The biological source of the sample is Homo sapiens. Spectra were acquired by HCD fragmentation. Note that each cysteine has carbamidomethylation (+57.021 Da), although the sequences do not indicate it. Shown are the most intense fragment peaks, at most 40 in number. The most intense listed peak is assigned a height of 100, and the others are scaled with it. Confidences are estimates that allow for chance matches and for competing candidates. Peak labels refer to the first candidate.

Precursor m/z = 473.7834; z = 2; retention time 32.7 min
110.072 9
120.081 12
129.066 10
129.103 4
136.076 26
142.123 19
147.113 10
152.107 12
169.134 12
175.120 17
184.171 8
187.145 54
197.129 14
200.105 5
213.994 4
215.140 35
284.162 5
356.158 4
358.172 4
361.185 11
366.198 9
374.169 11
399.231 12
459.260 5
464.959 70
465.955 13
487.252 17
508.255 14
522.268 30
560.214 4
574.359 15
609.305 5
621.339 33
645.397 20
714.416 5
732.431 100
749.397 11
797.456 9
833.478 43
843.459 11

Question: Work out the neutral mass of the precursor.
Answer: 945.552 Da, where the mass equals 2 times (m/z − 1.00728).

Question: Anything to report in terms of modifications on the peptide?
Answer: Nope.

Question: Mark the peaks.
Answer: y1-H2O 129.103, y1 147.113, a2 187.145, b2-H2O 197.129, b2 215.140, b3-H2O 284.162, SATN internal 374.169, y5 574.359, y6 645.397, y7-H2O 714.416, y7 732.431, y8 833.478

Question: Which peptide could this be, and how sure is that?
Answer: LTSATNIVK
Posterior probability: 0.99
Other contenders: none

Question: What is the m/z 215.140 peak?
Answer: m/z 215.140 = b2; the first 2 residues (LT), charge 1+.

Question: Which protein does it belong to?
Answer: Pregnancy zone protein (PZP, P20742), residues 1234 to 1242; number of other genes with the same peptide: 1.

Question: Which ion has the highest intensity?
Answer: The ion at m/z 732.431 is y7, corresponding to the last 7 residues (SATNIVK), charge 1+.